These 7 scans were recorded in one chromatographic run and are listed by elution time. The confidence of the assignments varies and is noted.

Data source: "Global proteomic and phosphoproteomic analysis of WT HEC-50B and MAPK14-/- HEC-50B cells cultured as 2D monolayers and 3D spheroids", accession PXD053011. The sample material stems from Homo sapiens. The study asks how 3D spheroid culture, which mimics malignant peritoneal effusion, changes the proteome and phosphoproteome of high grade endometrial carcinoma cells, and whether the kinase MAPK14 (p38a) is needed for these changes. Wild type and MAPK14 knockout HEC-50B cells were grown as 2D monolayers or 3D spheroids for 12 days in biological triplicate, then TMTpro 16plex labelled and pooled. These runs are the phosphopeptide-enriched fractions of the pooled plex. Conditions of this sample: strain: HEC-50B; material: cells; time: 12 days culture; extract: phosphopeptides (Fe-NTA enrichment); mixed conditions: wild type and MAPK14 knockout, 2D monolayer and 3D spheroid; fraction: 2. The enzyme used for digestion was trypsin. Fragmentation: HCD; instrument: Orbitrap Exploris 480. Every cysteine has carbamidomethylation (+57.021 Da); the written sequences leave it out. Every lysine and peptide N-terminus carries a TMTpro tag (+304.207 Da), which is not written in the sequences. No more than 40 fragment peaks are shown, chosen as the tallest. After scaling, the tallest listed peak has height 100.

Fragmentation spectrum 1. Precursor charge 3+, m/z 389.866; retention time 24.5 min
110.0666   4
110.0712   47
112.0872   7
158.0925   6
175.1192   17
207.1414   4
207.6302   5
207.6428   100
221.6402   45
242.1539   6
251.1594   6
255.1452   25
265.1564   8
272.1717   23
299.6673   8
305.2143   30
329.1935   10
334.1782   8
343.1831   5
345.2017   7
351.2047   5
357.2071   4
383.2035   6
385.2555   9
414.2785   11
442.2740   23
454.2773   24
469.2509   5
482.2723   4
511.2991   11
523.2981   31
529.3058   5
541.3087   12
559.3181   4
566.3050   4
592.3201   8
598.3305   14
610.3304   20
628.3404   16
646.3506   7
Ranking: {"HSSS[Phospho]LPR": "65%", "HSS[Phospho]SLPR": "35%"}
Localization is not certain.
Protein match: Adenomatous polyposis coli protein (APC, P25054); Taxon: Homo sapiens
Peak identities for the leading candidate: 110.0712 immonium H, 112.0872 immonium R-17, 158.0925 y1-17, 175.1192 y1, 221.6402 b1^2, 255.1452 y2-17, 265.1564 b2^2, 272.1717 y2, 299.6673 b3-18^2, 305.2143 cleaved tag, 343.1831 b4-98^2, 357.2071 precursor-98^3, 385.2555 y3, 414.2785 a1, 442.2740 b1, 454.2773 y4-98, 511.2991 b2-18, 529.3058 b2, 541.3087 y5-98, 598.3305 b3-18, 628.3404 y6-98

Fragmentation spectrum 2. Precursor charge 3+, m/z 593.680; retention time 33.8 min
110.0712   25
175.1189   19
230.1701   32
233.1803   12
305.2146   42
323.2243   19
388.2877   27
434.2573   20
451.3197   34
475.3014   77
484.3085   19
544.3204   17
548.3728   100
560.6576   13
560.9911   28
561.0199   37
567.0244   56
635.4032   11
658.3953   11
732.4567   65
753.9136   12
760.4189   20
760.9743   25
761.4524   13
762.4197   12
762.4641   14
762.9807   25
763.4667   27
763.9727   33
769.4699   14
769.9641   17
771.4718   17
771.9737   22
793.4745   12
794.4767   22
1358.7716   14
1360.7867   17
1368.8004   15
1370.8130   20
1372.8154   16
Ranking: {"EKT[Phospho]PSPK": "99%"}
Mods: phosphorylation on T3; Matched intensity: 37%; Protein match: Nuclear ubiquitous casein and cyclin-dependent kinase substrate 1 (NUCKS1, Q9H1E3); Taxon: Homo sapiens
Peak identities: 305.2146 cleaved tag, 434.2573 b1, 451.3197 y1, 475.3014 b3-98^2, 548.3728 y2, 561.0199 precursor-98^3, 635.4032 y3, 732.4567 y4

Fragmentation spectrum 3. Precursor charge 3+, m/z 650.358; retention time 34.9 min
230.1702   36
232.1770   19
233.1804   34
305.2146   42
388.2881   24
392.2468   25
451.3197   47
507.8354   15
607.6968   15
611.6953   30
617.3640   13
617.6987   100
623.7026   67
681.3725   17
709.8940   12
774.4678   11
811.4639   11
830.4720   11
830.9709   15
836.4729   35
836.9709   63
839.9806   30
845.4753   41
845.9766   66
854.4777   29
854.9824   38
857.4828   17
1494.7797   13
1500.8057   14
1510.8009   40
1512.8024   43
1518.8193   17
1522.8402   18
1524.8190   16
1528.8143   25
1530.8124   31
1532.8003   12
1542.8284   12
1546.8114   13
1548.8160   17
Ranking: {"STSTSS[Phospho]MKK": "40%", "STSTS[Phospho]SMKK": "35%", "STS[Phospho]TSSMKK": "10%", "ST[Phospho]STSSMKK": "10%"}
Localization is not certain.
Protein match: Microtubule-associated protein 4 (MAP4, P27816); Taxon: Homo sapiens
Peak identities for the leading candidate: 305.2146 cleaved tag, 392.2468 b1, 451.3197 y1, 507.8354 y3^2, 617.6987 precursor-98^3, 681.3725 b4

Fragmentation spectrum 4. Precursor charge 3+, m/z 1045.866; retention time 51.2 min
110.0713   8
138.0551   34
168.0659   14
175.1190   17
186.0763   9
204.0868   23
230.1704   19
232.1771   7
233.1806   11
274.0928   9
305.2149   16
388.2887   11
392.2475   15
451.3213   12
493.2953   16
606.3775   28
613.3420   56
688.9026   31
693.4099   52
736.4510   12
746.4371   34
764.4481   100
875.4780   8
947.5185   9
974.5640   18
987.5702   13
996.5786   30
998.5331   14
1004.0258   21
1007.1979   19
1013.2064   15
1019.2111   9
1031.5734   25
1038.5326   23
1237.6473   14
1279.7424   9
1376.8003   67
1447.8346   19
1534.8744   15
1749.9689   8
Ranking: {"STLSAPTS[Phospho]PCSQSAPSFKPNQVR": "95%"}
Mods: phosphorylation on S8; Matched intensity: 67%; Protein match: FH1/FH2 domain-containing protein 3 (FHOD3, Q2V2M9); Taxon: Homo sapiens
Peak identities: 175.1190 y1, 305.2149 cleaved tag, 392.2475 b1, 493.2953 b2, 606.3775 b3, 613.3420 y5, 688.9026 y9^2, 693.4099 b4, 736.4510 a5, 746.4371 b5-18, 764.4481 b5, 875.4780 y13^2, 1004.0258 y15^2, 1013.2064 precursor-98^3, 1031.5734 b8-98, 1038.5326 y16-98^2, 1279.7424 y8, 1376.8003 y9, 1447.8346 y10, 1534.8744 y11, 1749.9689 y13

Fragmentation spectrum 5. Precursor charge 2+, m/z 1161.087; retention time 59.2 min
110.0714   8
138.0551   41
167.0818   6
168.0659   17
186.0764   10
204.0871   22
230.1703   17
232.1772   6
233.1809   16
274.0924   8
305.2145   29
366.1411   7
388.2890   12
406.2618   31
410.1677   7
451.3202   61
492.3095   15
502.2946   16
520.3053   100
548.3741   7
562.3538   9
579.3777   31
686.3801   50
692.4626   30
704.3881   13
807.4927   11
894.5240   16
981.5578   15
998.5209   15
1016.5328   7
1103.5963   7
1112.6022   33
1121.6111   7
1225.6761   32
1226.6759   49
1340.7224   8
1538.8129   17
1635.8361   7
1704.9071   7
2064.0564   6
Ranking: {"TNPSPT[Phospho]NPFSSDLQK": "75%", "TNPS[Phospho]PTNPFSSDLQK": "20%"}
Localization is not certain.
Protein match: Protein numb homolog (NUMB, P49757); Taxon: Homo sapiens
Peak identities for the leading candidate: 305.2145 cleaved tag, 406.2618 b1, 451.3202 y1, 492.3095 a2, 502.2946 b2-18, 520.3053 b2, 562.3538 y2-17, 579.3777 y2, 686.3801 b4-18, 692.4626 y3, 704.3881 b4, 807.4927 y4, 894.5240 y5, 981.5578 y6, 998.5209 b7-98, 1225.6761 y8

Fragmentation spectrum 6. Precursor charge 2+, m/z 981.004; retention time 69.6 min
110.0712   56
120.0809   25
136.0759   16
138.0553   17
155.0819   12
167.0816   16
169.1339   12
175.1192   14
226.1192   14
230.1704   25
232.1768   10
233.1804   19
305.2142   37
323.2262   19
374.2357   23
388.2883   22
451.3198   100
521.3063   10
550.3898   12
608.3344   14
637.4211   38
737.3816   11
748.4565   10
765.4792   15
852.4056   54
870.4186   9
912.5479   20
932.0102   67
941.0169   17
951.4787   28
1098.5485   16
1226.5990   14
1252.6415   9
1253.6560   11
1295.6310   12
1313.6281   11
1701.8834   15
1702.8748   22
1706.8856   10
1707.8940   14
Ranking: {"S[Phospho]FSEDVFQSVK": "95%", "SFS[Phospho]EDVFQSVK": "5%"}
Localization is not certain.
Mods: phosphorylation on S1; Matched intensity: 55%; Protein match: A-kinase anchor protein 11 (AKAP11, Q9UKA4); Taxon: Homo sapiens
Peak identities for the leading candidate: 120.0809 immonium F, 305.2142 cleaved tag, 451.3198 y1, 521.3063 b2-98, 550.3898 y2, 608.3344 b3-98, 637.4211 y3, 737.3816 b4-98, 748.4565 y4-17, 765.4792 y4, 852.4056 b5-98, 912.5479 y5, 932.0102 precursor-98^2, 951.4787 b6-98, 1098.5485 b7-98, 1226.5990 b8-98, 1313.6281 b9-98

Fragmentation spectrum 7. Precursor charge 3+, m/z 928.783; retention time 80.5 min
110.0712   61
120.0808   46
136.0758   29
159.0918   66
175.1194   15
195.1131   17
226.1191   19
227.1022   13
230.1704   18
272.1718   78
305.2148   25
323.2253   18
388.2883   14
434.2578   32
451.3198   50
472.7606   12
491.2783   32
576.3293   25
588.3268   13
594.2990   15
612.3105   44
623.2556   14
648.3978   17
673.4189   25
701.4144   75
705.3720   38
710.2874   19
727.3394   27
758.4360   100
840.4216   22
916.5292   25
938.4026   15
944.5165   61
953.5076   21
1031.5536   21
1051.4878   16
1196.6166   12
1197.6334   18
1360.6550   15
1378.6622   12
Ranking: {"EGPLGWSSDGSLGSVLLDSPSS[Phospho]PR": "85%", "EGPLGWSSDGSLGSVLLDSPS[Phospho]SPR": "10%"}
Localization is not certain.
Mods: phosphorylation on S22; Matched intensity: 61%; Protein match: LIM domain-containing protein 1 (LIMD1, Q9UGP4); Taxon: Homo sapiens
Peak identities for the leading candidate: 159.0918 immonium W, 175.1194 y1, 272.1718 y2, 305.2148 cleaved tag, 434.2578 b1, 491.2783 b2, 588.3268 b3, 612.3105 y6-98, 623.2556 y5, 673.4189 a4, 701.4144 b4, 710.2874 y6, 727.3394 y7-98, 758.4360 b5, 840.4216 y8-98, 938.4026 y8, 944.5165 b6, 953.5076 y9-98, 1031.5536 b7, 1051.4878 y9, 1196.6166 y12-98